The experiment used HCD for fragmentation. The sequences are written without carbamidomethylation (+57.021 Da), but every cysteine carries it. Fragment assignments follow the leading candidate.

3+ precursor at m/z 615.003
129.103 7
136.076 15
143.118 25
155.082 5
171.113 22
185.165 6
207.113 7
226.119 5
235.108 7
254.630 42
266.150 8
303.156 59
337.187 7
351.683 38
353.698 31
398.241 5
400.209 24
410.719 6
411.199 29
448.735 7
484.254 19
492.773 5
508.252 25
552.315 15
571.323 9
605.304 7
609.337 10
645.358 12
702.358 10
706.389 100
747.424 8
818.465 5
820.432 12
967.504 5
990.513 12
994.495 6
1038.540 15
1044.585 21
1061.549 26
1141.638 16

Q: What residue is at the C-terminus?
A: K, that is, lysine.

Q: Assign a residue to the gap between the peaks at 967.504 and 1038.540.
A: The residue matching the gap of 71.036 is alanine (A), residue mass 71.037.

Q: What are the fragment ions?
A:
398.241	y4
552.315	y6 +PG
609.337	y7 +G
706.389	y8 +P
353.698	y8^2
1044.585	y12
1141.638	y13 +P
571.323	y13^2
226.119	b2 +PQ
411.199	b5 +AGG
508.252	b6 +P
605.304	b7 +P
702.358	b8 +P
967.504	b11 +PPA
1038.540	b12 +A
129.103	y1-H2O
143.118	int(AV-CO)
155.082	int(GP)
171.113	int(AV)
266.150	int(PPA)
337.187	int(PPAA)

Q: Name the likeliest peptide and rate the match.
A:
1. PQAGGPPPPPAAVPGPGPGPK (99%)

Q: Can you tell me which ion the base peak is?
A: At m/z 706.389 the ion is y8, which denotes the last 8 residues (PGPGPGPK), charge 1+.

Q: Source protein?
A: Splicing factor, proline- and glutamine-rich (SFPQ, P23246), residues 179 to 199.

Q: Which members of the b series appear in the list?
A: b2, b5, b6, b7, b8, b11 and b12.

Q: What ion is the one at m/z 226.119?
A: m/z 226.119 = b2; the first 2 residues (PQ), charge 1+.